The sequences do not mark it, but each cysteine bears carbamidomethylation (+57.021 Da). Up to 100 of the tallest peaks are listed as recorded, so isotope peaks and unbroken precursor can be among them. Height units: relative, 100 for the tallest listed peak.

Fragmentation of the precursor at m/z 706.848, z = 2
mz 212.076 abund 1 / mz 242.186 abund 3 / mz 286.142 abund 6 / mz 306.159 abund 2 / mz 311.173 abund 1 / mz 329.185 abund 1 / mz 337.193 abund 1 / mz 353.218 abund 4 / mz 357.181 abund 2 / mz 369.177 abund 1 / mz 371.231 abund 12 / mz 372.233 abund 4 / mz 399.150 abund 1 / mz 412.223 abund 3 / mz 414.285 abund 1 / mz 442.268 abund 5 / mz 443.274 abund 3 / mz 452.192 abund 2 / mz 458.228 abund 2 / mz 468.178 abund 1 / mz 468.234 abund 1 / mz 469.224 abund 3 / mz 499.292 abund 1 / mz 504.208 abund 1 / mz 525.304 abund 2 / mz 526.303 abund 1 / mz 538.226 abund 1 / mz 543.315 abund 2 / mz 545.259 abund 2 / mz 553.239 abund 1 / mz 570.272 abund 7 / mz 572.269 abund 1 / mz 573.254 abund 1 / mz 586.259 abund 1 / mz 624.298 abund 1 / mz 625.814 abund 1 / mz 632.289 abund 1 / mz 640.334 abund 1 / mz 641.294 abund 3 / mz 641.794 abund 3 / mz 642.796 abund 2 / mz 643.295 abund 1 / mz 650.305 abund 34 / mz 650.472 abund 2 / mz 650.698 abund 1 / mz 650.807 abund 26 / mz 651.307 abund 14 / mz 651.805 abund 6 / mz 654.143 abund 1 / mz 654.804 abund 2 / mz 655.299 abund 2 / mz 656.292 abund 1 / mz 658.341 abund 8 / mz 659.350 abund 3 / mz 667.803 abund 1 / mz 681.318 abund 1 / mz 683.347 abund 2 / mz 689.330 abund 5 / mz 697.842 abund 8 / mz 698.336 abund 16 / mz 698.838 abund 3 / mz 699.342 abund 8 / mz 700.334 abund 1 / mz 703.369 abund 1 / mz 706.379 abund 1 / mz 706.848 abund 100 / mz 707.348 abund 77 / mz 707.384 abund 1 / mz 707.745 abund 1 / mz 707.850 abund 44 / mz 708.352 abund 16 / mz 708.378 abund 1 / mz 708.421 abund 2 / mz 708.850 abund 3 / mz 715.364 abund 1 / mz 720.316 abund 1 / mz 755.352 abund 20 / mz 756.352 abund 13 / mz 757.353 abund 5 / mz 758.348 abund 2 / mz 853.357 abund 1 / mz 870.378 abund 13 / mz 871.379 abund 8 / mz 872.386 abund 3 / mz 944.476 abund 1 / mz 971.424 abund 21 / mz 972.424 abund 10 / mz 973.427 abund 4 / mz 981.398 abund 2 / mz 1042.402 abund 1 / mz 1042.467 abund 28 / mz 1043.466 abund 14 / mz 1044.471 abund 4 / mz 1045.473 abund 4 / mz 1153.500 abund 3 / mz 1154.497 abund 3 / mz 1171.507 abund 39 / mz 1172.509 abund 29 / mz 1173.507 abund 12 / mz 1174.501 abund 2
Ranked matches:
* LKEATDGQTYMR [confident]
PTMs: none
Formula: C59H97N17O21S
Theoretical neutral mass: 1411.6766 Da
Cleavages seen: 10 of 11
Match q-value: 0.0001
Precursor neutral mass: 1411.681 Da
Order taken from the database: M11-R12
Peak annotations: 306.159 is y2; 469.224 is y3; 570.272 is y4; 698.336 is y5; 755.352 is y6; 870.378 is y7; 971.424 is y8; 1042.467 is y9; 1171.507 is y10; 586.259 is y10 2+; 650.305 is y11 2+; 242.186 is b2; 371.231 is b3; 442.268 is b4; 543.315 is b5; 658.341 is b6; 715.364 is b7; 944.476 is b9; 452.192 is y3-NH3; 553.239 is y4-NH3; 369.177 is y6-H2O 2+; 853.357 is y7-NH3; 1153.500 is y10-H2O; 641.294 is y11-H2O 2+; 353.218 is b3-H2O; 525.304 is b5-H2O; 640.334 is b6-H2O; 545.259 is b10-H2O 2+; 697.842 is p-H2O 2+; 706.848 is p 2+; 311.173 is int(KEA-H2O); 329.185 is int(KEA); 372.233 is b3 13C; 443.274 is b4 13C; 526.303 is b5-H2O 13C; 641.794 is y11-H2O 2+ 13C; 650.807 is y11 2+ 13C; 651.307 is y11 2+ 13C2; 651.805 is y11 2+ 13C3; 659.350 is b6 13C; 699.342 is y5 13C; 707.348 is p 2+ 13C; 707.850 is p 2+ 13C2; 708.352 is p 2+ 13C3; 756.352 is y6 13C; 757.353 is y6 13C2; 871.379 is y7 13C; 872.386 is y7 13C2; 972.424 is y8 13C; 973.427 is y8 13C2; 1043.466 is y9 13C; 1044.471 is y9 13C2; 1045.473 is y9 13C3; 1154.497 is y10-H2O 13C; 1172.509 is y10 13C; 1173.507 is y10 13C2; 1174.501 is y10 13C3

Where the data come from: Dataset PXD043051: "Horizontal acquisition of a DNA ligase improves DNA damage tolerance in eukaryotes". Taxonomy: Adineta vaga. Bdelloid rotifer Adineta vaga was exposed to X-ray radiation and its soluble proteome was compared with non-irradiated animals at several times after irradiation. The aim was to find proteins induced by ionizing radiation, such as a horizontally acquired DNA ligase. Sample details: material: whole animal soluble protein extract. The digesting enzyme was trypsin. Spectrometer: timsTOF Pro.